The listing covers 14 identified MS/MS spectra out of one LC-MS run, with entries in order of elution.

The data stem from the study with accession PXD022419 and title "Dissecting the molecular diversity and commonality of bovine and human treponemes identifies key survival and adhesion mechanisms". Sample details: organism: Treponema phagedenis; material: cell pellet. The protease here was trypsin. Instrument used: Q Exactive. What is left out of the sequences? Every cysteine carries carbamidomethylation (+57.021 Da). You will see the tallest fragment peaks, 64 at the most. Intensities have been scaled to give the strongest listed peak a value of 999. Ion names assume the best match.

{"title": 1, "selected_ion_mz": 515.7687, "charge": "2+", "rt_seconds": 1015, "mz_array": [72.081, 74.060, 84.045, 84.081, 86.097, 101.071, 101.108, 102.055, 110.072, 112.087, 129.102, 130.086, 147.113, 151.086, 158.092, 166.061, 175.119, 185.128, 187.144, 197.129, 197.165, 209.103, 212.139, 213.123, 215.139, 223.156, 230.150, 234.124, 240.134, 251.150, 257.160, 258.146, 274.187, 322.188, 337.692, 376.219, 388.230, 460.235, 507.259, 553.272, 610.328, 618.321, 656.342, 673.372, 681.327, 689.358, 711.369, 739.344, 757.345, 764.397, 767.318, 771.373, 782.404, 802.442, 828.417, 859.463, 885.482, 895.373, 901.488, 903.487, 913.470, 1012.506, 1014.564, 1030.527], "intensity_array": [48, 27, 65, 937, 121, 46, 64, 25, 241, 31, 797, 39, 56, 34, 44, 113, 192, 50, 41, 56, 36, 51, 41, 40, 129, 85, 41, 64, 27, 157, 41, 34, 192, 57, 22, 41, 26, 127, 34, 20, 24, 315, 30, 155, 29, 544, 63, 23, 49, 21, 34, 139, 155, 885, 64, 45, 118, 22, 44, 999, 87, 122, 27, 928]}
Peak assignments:
- 175.119: y1 +R
- 274.187: y2 +V
- 388.230: y3 +N
- 673.372: y5 +RE
- 901.488: y7 +ID
- 757.345: b6
- 158.092: y1-NH3
- 257.160: y2-NH3
- 656.342: y5-NH3
- 771.373: y6-NH3
- 739.344: b6-H2O
- 102.055: a1
- 215.139: a2
- 507.259: parent-NH3^2
- 1030.527: parent
- 72.081: imm. V
- 84.045: imm. E-H2O
- 86.097: imm. L/I
- 112.087: imm. R-NH3
Possible peptides: {"EIDRENVR": "90%"}
Observed mass: 1029.523 Da; Order not shown by the fragments: I2-D3, R4-E5
Looks chimeric with: KTLASQEVR, charge 2, m/z 516.30; its peaks: b2 230.150, y5 618.321, y6 689.358, y7 802.442, y8 903.487

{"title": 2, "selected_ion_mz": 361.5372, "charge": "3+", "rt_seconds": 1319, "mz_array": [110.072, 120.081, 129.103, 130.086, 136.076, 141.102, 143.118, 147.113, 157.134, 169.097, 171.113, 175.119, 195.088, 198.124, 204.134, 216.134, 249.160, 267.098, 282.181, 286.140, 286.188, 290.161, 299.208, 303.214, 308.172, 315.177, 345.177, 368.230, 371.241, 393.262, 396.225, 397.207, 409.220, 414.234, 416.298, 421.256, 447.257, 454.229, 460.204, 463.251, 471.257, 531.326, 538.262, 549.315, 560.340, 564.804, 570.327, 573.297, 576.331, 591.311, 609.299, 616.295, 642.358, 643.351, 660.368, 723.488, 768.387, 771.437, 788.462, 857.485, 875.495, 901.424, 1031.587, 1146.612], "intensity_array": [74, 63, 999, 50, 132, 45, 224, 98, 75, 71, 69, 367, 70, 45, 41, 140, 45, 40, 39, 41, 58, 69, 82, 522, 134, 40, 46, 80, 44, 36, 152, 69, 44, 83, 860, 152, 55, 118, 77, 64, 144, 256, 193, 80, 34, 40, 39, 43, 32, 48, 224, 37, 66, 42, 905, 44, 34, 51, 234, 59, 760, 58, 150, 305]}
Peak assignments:
- 147.113: y1 +K
- 204.134: y2 +G
- 463.251: y5 +TGT
- 591.311: y7 +GA
- 195.088: b2 +HG
- 308.172: b3 +L
- 421.256: b4 +I
- 549.315: b6 +AG
- 129.103: y1-H2O
- 130.086: y1-NH3
- 345.177: y4-NH3
- 573.297: y7-H2O
- 290.161: b3-H2O
- 393.262: a4
- 110.072: imm. H
Possible peptides: {"HGLIAGATGTGK": "90%"}
Observed mass: 1081.590 Da; Order not shown by the fragments: H1-G2, T8-T10

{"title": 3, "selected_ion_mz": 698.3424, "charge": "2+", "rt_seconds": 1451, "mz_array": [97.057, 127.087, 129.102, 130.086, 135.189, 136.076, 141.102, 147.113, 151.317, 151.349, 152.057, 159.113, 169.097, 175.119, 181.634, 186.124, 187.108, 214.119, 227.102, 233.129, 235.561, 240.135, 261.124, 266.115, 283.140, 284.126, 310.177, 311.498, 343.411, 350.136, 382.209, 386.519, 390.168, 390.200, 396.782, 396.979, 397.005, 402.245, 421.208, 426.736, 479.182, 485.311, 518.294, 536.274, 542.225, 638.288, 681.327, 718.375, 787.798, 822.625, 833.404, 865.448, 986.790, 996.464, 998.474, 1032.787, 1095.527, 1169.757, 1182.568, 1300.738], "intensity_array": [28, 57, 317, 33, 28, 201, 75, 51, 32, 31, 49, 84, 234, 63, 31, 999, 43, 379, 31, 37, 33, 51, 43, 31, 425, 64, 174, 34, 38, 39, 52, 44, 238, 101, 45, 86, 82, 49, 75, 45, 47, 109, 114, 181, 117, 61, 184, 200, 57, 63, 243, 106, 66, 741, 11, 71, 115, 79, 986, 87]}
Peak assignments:
- 147.113: y1 +K
- 390.200: y3 +NE
- 518.294: y4 +K
- 718.375: y6 +AE
- 833.404: y7 +D
- 996.464: y8 +Y
- 1095.527: y9 +V
- 1182.568: y10 +S
- 214.119: b2 +NV
- 129.102: y1-H2O
- 130.086: y1-NH3
- 283.140: b3-H2O
- 284.126: b3-NH3
- 382.209: b4-H2O
- 186.124: a2
- 159.113: internal VS-CO
- 169.097: internal VS-H2O
- 187.108: internal VS
- 350.136: internal YDA
- 136.076: imm. Y
Possible peptides: {"NVSVYDAEKNEK": "99%"}
Observed mass: 1394.670 Da; Order not shown by the fragments: N1-V2, A7-E8, N10-E11

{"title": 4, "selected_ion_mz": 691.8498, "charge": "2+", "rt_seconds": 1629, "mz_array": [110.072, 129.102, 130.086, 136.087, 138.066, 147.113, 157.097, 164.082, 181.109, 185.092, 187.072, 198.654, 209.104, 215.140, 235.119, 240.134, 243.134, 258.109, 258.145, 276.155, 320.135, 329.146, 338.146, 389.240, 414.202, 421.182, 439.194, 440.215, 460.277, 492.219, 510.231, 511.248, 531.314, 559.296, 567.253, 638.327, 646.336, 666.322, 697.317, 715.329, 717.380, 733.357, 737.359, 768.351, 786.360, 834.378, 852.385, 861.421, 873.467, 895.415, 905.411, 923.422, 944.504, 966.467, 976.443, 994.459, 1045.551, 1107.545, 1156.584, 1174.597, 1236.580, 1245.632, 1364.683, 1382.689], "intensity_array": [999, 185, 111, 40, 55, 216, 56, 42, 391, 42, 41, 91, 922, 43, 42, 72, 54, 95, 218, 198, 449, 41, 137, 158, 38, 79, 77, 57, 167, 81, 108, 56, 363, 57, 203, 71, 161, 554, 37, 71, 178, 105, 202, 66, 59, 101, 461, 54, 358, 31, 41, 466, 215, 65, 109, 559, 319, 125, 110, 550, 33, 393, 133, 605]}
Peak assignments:
- 147.113: y1 +K
- 276.155: y2 +E
- 389.240: y3 +L
- 460.277: y4 +A
- 531.314: y5 +A
- 646.336: y6 +D
- 717.380: y7 +A
- 873.467: y9 +GV
- 944.504: y10 +A
- 1045.551: y11 +T
- 1174.597: y12 +E
- 1245.632: y13 +A
- 209.104: b2 +HA
- 338.146: b3 +E
- 439.194: b4 +T
- 510.231: b5 +A
- 567.253: b6 +G
- 666.322: b7 +V
- 737.359: b8 +A
- 852.385: b9 +D
- 923.422: b10 +A
- 994.459: b11 +A
- 1107.545: b12 +L
- 1236.580: b13 +E
- 129.102: y1-H2O
- 130.086: y1-NH3
- 258.145: y2-H2O
- 1156.584: y12-H2O
- 320.135: b3-H2O
- 421.182: b4-H2O
- 492.219: b5-H2O
- 834.378: b9-H2O
- 905.411: b10-H2O
- 976.443: b11-H2O
- 181.109: a2
- 638.327: a7
- 966.467: a11
- 1382.689: parent
- 157.097: internal GV
- 187.072: internal AD
- 215.140: internal LE-CO
- 243.134: internal LE
- 258.109: internal ADA
- 329.146: internal ADAA
- 110.072: imm. H
Possible peptides: {"HAETAGVADAALEK": "99%"}
Observed mass: 1381.685 Da; Order not shown by the fragments: none

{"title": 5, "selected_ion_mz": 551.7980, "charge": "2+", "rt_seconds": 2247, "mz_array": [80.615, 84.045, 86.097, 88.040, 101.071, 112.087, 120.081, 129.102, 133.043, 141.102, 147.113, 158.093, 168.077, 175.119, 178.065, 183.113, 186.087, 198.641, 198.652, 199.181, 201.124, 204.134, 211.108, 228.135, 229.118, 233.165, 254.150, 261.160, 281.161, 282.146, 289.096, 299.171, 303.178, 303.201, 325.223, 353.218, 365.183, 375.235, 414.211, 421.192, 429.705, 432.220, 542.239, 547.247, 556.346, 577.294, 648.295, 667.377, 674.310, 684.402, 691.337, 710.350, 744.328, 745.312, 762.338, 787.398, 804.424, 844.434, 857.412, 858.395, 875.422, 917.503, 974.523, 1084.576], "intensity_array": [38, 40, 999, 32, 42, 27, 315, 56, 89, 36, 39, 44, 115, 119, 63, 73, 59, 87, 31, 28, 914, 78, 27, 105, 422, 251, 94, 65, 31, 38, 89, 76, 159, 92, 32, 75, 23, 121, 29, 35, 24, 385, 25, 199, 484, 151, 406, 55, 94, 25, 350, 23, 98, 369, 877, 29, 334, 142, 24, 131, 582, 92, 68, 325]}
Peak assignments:
- 175.119: y1 +R
- 375.235: y3 +IS
- 577.294: y5 +SD
- 691.337: y6 +N
- 804.424: y7 +L
- 917.503: y8 +I
- 974.523: y9 +G
- 186.087: b2 +QG
- 299.171: b3 +I
- 674.310: y6-NH3
- 787.398: y7-NH3
- 168.077: b2-H2O
- 281.161: b3-H2O
- 282.146: b3-NH3
- 710.350: b7-H2O
- 101.071: a1
- 158.093: a2
- 84.045: imm. Q-NH3
- 86.097: imm. L/I
- 88.040: imm. D
- 112.087: imm. R-NH3
Possible peptides: {"QGILNSDISR": "99%"}
Observed mass: 1101.581 Da; Order not shown by the fragments: S6-D7, I8-S9
Looks chimeric with: FLCQPGVVGK, charge 2, m/z 552.80; its peaks: y1 147.113, y2 204.134, b2 261.160, y3 303.201, b3 421.192, y6 556.346, y7 684.402, y8 844.434

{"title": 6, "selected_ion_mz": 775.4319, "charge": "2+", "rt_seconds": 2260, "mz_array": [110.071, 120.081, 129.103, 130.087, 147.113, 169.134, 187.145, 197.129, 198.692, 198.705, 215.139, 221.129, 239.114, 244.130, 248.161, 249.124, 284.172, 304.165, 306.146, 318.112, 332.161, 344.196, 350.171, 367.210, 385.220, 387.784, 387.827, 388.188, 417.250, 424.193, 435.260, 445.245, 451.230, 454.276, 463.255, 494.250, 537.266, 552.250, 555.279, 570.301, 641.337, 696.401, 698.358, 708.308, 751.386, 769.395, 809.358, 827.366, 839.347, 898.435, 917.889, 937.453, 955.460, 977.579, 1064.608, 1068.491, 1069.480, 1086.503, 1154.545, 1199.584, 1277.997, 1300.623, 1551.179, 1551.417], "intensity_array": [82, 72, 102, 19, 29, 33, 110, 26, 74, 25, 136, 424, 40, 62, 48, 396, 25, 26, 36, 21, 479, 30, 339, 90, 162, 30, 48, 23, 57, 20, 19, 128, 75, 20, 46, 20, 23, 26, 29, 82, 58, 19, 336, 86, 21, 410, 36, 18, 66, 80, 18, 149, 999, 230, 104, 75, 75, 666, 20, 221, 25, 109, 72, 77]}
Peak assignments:
- 147.113: y1 +K
- 284.172: y2 +H
- 454.276: y4 +GI
- 696.401: y6 +LE
- 977.579: y9 +PAI
- 1064.608: y10 +S
- 129.103: y1-H2O
- 130.087: y1-NH3
- 555.279: b5-H2O
- 215.139: a2
- 110.071: imm. H
Possible peptides: {"EIDKSPAILEGIHK": "90%"}
Observed mass: 1548.849 Da; Order not shown by the fragments: E1-K4, P6-I8, L9-E10, G11-I12
Looks chimeric with: TFTLMGEAGAGQHTK, charge 2, m/z 774.88; its peaks: y2 248.161, b2 249.124, b3 350.171, y3 385.220, b4 463.255, y5 570.301, y6 641.337, y7 698.358, y8 769.395, y9 898.435, y10 955.460, y11 1086.503, y12 1199.584, y13 1300.623

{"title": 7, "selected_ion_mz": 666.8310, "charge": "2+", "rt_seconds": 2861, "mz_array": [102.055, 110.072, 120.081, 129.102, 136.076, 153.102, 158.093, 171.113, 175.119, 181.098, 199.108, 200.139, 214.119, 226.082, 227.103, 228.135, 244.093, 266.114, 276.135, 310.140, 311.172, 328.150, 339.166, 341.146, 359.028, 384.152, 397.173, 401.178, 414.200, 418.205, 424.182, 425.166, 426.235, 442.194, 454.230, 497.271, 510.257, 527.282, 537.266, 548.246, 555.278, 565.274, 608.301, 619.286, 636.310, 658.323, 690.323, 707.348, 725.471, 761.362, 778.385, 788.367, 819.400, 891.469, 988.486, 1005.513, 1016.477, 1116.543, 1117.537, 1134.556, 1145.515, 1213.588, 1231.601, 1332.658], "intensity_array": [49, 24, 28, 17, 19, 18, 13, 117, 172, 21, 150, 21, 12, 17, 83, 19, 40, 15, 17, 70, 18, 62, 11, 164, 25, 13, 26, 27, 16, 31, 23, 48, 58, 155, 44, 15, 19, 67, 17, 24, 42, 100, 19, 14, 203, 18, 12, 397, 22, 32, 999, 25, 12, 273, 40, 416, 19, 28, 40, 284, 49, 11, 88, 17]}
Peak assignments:
- 175.119: y1 +R
- 418.205: y3 +QD
- 565.274: y4 +F
- 636.310: y5 +A
- 707.348: y6 +A
- 778.385: y7 +A
- 891.469: y8 +I
- 1005.513: y9 +N
- 1134.556: y10 +E
- 1231.601: y11 +P
- 199.108: b2 +TP
- 328.150: b3 +E
- 442.194: b4 +N
- 555.278: b5 +I
- 158.093: y1-NH3
- 401.178: y3-NH3
- 548.246: y4-NH3
- 619.286: y5-NH3
- 690.323: y6-NH3
- 761.362: y7-NH3
- 988.486: y9-NH3
- 1116.543: y10-H2O
- 1117.537: y10-NH3
- 1213.588: y11-H2O
- 181.098: b2-H2O
- 310.140: b3-H2O
- 424.182: b4-H2O
- 425.166: b4-NH3
- 537.266: b5-H2O
- 608.301: b6-H2O
- 171.113: a2
- 414.200: a4
- 527.282: a5
- 658.323: parent-NH3^2
- 1332.658: parent
- 200.139: internal NI-CO
- 214.119: internal AAA
- 226.082: internal EN-H2O
- 227.103: internal PE
- 228.135: internal NI
- 244.093: internal EN
- 276.135: internal FQ
- 341.146: internal PEN
- 454.230: internal PENI
- 102.055: imm. E
- 120.081: imm. F
Possible peptides: {"TPENIAAAFQDR": "99%"}
Observed mass: 1331.647 Da; Order not shown by the fragments: Q10-D11

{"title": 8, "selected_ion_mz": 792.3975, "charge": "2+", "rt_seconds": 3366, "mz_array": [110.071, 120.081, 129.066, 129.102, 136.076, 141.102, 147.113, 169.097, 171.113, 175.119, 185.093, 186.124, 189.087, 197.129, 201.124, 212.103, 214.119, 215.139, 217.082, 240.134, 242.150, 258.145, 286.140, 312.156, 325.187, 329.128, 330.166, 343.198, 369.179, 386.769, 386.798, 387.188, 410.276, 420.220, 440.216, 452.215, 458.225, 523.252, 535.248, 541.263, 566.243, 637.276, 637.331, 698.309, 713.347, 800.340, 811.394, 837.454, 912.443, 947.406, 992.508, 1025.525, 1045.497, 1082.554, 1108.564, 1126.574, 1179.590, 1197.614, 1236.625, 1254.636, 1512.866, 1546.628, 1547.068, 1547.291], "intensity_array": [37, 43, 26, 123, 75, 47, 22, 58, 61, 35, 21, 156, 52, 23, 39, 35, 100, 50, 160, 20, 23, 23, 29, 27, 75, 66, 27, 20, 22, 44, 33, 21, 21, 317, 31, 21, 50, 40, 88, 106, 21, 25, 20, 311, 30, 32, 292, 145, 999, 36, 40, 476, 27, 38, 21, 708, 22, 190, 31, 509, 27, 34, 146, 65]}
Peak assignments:
- 175.119: y1 +R
- 420.220: y4 +STG
- 535.248: y5 +D
- 698.309: y6 +Y
- 811.394: y7 +L
- 912.443: y8 +T
- 1025.525: y9 +I
- 1126.574: y10 +T
- 1197.614: y11 +A
- 1254.636: y12 +G
- 217.082: b2 +TD
- 330.166: b3 +L
- 387.188: b4 +G
- 458.225: b5 +A
- 1108.564: y10-H2O
- 1236.625: y12-H2O
- 312.156: b3-H2O
- 369.179: b4-H2O
- 440.216: b5-H2O
- 541.263: b6-H2O
- 189.087: a2
- 129.066: internal GA
- 171.113: internal LG
- 197.129: internal TI-H2O
- 215.139: internal TI
- 242.150: internal LGA
- 286.140: internal DLG
- 343.198: internal LGAT
- 136.076: imm. Y
Possible peptides: {"TDLGATITLYDSTGR": "99%"}
Observed mass: 1582.780 Da; Order not shown by the fragments: T1-D2, S12-G14

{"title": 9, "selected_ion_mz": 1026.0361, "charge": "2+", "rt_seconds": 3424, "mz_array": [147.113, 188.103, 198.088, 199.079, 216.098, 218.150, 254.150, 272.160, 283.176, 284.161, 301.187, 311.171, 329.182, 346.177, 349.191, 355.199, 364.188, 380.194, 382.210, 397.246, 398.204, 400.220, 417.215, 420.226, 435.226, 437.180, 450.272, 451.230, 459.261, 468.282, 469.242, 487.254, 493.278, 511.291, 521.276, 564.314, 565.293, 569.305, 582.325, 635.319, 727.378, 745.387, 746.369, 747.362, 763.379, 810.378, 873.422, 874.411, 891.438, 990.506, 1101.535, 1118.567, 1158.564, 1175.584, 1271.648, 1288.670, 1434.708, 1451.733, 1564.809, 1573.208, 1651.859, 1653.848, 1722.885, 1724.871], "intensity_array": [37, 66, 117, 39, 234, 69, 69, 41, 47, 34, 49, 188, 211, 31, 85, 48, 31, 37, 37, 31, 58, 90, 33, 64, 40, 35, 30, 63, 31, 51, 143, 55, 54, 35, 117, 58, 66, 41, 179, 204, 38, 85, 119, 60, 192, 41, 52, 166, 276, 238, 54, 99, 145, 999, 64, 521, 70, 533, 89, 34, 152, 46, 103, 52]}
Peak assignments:
- 147.113: y1 +K
- 218.150: y2 +A
- 349.191: y3 +M
- 420.226: y4 +A
- 521.276: y5 +T
- 635.319: y6 +N
- 763.379: y7 +Q
- 891.438: y8 +Q
- 990.506: y9 +V
- 1118.567: y10 +Q
- 1175.584: y11 +G
- 1451.733: y13 +YI
- 1564.809: y14 +L
- 1651.859: y15 +S
- 1722.885: y16 +A
- 216.098: b2 +NT
- 329.182: b3 +I
- 400.220: b4 +A
- 487.254: b5 +S
- 873.422: y8-H2O
- 874.411: y8-NH3
- 1101.535: y10-NH3
- 1158.564: y11-NH3
- 1434.708: y13-NH3
- 198.088: b2-H2O
- 311.171: b3-H2O
- 382.210: b4-H2O
- 469.242: b5-H2O
- 582.325: b6-H2O
- 745.387: b7-H2O
- 746.369: b7-NH3
- 188.103: a2
- 301.187: a3
- 254.150: internal IAS-H2O
- 272.160: internal IAS
- 346.177: internal SLY-H2O
- 364.188: internal SLY
- 435.226: internal ASLY
Possible peptides: {"NTIASLYIGQVQQNTAMAK": "99%"}
Observed mass: 2050.058 Da; Order not shown by the fragments: N1-T2, Y7-I8

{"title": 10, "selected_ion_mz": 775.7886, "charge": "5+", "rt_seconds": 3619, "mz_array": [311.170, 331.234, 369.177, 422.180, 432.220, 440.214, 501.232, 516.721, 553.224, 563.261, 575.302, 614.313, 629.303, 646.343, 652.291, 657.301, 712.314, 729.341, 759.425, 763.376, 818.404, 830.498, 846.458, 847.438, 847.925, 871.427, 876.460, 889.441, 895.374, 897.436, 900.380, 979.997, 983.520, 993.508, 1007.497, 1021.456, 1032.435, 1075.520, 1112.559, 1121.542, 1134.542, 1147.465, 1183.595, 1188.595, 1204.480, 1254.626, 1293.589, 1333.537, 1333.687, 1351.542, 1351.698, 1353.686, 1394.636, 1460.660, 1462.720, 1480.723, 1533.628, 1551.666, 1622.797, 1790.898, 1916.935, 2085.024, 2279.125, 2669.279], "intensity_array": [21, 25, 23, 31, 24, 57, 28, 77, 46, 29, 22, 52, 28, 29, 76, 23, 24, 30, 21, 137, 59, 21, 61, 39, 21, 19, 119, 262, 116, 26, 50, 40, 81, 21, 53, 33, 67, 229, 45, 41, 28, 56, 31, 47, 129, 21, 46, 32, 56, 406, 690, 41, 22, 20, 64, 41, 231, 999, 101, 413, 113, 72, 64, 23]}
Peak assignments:
- 331.234: y3 +LAK
- 575.302: y5 +ED
- 646.343: y6 +A
- 759.425: y7 +L
- 846.458: y8 +S
- 983.520: y9 +H
- 1112.559: y10 +E
- 1183.595: y11 +A
- 1254.626: y12 +A
- 1351.698: y13 +P
- 1480.723: y14 +E
- 1622.797: y16 +AA
- 1790.898: y18 +PA
- 979.997: y20^2 +PA
- 501.232: b5
- 614.313: b6 +I
- 818.404: b8 +GF
- 889.441: b9 +A
- 1075.520: b10 +W
- 1188.595: b11 +I
- 1916.935: b17
- 1007.497: b18^2 +P
- 2085.024: b19 +A
- 1333.687: y13-H2O
- 1462.720: y14-H2O
- 2669.279: y26-H2O
- 871.427: b9-H2O
- 311.170: internal APAA
- 369.177: internal AAEP
- 440.214: internal PAAAE
Possible peptides: {"AGDKEIGFAWIQVDEKEPAPAAAEPAAEHSLAEDLAK": "99%"}
Observed mass: 3873.907 Da; Order not shown by the fragments: A1-E5, G7-F8, Q12-E17, P20-A21, E33-D34, L35-K37

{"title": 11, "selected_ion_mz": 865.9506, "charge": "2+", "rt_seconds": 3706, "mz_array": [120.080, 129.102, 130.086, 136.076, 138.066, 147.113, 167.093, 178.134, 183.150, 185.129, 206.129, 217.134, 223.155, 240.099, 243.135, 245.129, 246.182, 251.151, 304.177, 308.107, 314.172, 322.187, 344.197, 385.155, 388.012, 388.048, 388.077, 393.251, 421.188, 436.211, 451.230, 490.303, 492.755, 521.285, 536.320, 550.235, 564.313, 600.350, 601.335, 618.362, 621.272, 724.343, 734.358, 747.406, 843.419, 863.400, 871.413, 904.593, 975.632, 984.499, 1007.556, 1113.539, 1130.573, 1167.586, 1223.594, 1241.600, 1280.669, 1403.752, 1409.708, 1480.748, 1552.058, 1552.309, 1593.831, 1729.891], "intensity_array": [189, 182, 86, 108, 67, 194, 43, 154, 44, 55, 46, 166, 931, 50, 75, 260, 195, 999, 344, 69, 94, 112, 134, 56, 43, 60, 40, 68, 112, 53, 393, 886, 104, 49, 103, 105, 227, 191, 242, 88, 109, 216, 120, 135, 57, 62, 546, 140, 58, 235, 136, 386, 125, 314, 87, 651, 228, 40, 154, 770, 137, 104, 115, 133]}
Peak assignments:
- 147.113: y1 +K
- 246.182: y2 +V
- 393.251: y3 +F
- 490.303: y4 +P
- 618.362: y5 +Q
- 747.406: y6 +E
- 1007.556: y8 +FL
- 1167.586: y9 +C
- 1280.669: y10 +I
- 1409.708: y11 +E
- 1480.748: y12 +A
- 1593.831: y13 +L
- 251.151: b2 +HL
- 322.187: b3 +A
- 451.230: b4 +E
- 564.313: b5 +I
- 724.343: b6 +C
- 871.413: b7 +F
- 436.211: b7^2
- 984.499: b8 +L
- 492.755: b8^2
- 1113.539: b9 +E
- 1241.600: b10 +Q
- 129.102: y1-H2O
- 130.086: y1-NH3
- 601.335: y5-NH3
- 304.177: b3-H2O
- 1223.594: b10-H2O
- 734.358: b12-H2O^2
- 223.155: a2
- 536.320: a5
- 843.419: a7
- 185.129: internal LA
- 217.134: internal PF-CO
- 243.135: internal EI
- 245.129: internal PF
- 308.107: internal CF
- 314.172: internal LAE
- 344.197: internal PFV
- 421.188: internal ICF
- 550.235: internal EICF
- 120.080: imm. F
Possible peptides: {"HLAEICFLEQPFVK": "99%"}
Observed mass: 1729.887 Da; Order not shown by the fragments: none

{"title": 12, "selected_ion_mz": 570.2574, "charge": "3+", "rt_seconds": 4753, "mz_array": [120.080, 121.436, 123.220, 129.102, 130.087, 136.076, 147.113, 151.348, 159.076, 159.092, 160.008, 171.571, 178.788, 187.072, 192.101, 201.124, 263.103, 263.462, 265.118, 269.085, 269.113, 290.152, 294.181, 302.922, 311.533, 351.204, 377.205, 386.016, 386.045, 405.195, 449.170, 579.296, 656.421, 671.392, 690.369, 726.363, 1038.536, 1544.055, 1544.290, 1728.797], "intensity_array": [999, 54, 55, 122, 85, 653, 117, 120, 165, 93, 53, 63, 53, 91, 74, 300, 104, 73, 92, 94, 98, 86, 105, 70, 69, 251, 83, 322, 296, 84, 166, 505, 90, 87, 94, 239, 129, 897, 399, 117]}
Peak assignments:
- 147.113: y1 +K
- 294.181: y2 +F
- 351.204: y3 +G
- 579.296: y5 +PM
- 290.152: y5^2
- 726.363: y6 +F
- 187.072: b2 +DA
- 449.170: b4 +FD
- 129.102: y1-H2O
- 130.087: y1-NH3
- 159.076: a2
- 263.103: internal FD
- 120.080: imm. F
- 136.076: imm. Y
Possible peptides: {"DAFDIEYEFPMGFK": "99%"}
Observed mass: 1707.750 Da; Order not shown by the fragments: D1-A2, F3-D4, I5-E8, P10-M11

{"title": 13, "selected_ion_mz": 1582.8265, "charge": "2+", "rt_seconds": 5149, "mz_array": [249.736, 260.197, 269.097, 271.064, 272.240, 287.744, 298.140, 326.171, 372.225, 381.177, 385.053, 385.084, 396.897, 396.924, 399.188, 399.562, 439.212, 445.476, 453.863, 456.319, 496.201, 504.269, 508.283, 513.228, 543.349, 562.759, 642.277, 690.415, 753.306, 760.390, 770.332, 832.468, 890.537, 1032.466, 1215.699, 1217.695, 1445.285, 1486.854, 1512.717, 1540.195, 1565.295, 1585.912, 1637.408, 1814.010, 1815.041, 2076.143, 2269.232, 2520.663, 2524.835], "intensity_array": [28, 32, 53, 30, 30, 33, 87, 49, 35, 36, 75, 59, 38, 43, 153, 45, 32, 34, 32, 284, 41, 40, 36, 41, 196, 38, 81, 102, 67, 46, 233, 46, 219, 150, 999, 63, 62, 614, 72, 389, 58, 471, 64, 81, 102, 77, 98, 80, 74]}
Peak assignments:
- 260.197: y2 +LK
- 456.319: y4 +PV
- 543.349: y5 +S
- 690.415: y6 +F
- 890.537: y8 +SI
- 1215.699: y11 +PLD
- 1486.854: y14 +GTI
- 1585.912: y15 +V
- 1814.010: y17 +EV
- 2076.143: y19 +YV
- 298.140: internal PAE
- 326.171: internal PLD
- 399.188: internal PAET
- 513.228: internal PAETN
- 642.277: internal PAETNE
Possible peptides: {"GYVPAETNEQYVEVVGTIPLDSIFSPVLK": "90%"}
Observed mass: 3163.638 Da; Order not shown by the fragments: G1-Q10, Y11-V12, E13-V14, G16-I18, P19-D21, S22-I23, P26-V27, L28-K29

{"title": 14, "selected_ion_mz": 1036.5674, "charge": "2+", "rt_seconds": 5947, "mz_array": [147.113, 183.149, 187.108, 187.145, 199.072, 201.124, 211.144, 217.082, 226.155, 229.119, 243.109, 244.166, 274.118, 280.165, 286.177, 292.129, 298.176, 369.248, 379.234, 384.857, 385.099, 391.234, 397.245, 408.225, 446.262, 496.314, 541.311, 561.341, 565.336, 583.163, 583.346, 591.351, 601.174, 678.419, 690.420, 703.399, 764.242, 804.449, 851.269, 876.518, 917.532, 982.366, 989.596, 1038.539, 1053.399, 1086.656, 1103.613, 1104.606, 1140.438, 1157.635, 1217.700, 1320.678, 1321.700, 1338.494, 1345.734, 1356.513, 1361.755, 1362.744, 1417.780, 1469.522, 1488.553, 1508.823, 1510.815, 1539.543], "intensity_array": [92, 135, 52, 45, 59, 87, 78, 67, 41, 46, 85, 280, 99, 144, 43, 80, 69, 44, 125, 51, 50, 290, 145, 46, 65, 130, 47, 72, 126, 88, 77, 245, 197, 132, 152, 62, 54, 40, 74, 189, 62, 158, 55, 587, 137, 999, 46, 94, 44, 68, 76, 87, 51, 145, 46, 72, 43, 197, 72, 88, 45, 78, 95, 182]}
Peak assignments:
- 147.113: y1 +K
- 446.262: y4 +LGE
- 703.399: y7 +GTV
- 804.449: y8 +T
- 917.532: y9 +L
- 1103.613: y10 +W
- 1345.734: y12 +EL
- 229.119: b2 +DI
- 201.124: a2
Possible peptides: {"DISGLGIAELWLTGTVLGEK": "90%"}
Observed mass: 2071.120 Da; Order not shown by the fragments: D1-I2, S3-A8, E9-L10, G14-V16, L17-E19